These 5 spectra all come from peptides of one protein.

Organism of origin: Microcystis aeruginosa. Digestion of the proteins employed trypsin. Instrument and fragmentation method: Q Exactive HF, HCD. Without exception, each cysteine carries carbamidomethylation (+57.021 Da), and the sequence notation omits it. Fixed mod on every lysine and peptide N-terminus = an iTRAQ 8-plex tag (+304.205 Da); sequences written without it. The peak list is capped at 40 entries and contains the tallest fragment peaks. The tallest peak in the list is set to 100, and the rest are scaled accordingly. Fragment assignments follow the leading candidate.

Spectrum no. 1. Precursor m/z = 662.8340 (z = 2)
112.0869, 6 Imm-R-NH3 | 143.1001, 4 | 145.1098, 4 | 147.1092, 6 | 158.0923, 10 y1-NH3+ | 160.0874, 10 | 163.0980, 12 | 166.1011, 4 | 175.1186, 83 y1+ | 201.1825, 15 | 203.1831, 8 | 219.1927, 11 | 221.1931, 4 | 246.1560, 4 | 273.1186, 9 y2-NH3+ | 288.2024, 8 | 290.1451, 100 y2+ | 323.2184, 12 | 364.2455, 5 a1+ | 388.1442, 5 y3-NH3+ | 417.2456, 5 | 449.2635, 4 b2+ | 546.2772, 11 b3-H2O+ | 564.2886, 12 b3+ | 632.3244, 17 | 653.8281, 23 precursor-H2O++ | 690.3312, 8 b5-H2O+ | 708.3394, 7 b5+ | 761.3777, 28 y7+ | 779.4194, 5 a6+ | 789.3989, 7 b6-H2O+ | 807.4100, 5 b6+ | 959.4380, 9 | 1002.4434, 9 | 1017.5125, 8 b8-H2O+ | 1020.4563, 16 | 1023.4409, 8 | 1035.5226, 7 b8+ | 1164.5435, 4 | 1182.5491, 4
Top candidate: SGDGSVLDDR [confident]

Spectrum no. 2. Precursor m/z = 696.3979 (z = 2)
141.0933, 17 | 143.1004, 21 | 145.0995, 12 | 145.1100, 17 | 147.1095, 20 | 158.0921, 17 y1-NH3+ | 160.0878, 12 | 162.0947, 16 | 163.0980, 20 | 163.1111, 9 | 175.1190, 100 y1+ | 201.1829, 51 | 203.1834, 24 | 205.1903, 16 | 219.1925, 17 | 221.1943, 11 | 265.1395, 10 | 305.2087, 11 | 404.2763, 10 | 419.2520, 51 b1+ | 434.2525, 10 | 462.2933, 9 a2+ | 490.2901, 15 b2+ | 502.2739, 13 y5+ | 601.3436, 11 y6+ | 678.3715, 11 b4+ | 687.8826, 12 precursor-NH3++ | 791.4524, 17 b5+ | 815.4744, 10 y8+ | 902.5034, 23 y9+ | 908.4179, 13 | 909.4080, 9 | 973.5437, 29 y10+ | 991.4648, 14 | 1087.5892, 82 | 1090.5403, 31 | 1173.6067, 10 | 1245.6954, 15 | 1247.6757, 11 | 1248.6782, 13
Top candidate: NASTIVANAAR [confident]

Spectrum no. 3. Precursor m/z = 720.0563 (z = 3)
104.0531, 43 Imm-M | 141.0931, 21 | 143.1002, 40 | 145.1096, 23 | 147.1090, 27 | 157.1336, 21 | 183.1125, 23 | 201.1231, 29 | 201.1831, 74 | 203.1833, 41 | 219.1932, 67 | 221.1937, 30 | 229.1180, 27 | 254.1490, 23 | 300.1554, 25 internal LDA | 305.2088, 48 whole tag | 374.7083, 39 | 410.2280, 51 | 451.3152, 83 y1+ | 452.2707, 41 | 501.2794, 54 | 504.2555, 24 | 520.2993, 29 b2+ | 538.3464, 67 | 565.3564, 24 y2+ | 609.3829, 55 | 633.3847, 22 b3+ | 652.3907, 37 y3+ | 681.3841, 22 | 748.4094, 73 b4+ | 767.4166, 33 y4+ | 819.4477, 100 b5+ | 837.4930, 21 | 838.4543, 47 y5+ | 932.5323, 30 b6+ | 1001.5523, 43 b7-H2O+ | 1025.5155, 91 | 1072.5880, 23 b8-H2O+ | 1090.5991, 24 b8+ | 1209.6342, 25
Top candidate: SQLDALSAMVADSNK [confident]

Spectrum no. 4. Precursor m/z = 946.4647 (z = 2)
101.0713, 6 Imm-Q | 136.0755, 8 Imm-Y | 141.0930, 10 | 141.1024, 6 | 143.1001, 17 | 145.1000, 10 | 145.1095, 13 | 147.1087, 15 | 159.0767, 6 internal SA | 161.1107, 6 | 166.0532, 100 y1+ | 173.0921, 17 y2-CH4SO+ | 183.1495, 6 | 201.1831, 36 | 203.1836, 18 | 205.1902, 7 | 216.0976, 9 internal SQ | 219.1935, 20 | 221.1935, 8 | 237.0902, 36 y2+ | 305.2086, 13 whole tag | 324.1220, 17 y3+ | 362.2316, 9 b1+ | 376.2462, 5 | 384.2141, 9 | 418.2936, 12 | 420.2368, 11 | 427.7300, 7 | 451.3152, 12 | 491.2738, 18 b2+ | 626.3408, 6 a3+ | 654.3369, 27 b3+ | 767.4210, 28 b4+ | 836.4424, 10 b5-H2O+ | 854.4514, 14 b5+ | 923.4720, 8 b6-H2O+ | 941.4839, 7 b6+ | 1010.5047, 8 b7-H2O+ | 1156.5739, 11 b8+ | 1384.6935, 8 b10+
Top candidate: GEYLSSSQLDALSAM(+15.99) [confident]

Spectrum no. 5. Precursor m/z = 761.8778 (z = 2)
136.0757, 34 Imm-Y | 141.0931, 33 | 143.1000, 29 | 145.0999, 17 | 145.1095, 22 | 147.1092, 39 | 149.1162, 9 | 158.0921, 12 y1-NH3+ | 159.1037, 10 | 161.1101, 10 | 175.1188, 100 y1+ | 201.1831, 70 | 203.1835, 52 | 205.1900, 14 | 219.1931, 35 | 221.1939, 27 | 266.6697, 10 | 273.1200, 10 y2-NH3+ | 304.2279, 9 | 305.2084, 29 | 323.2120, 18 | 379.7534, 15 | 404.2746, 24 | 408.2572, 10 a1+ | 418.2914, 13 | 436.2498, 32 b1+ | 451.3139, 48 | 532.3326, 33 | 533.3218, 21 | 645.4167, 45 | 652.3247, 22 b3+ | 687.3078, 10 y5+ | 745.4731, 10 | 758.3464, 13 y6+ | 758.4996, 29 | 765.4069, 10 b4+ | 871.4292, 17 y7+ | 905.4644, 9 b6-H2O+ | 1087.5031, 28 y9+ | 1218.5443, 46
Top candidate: MSEIASYFDR [confident]

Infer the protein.
Phycocyanin beta subunit (cpcB1, B0JHB5).

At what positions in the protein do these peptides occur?
GEYLSSSQLDALSAM (16-30), SQLDALSAMVADSNK (22-36), NASTIVANAAR (47-57), SGDGSVLDDR (99-108), MSEIASYFDR (157-166).

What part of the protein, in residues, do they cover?
Coverage by residue: 52 of 172 (30%).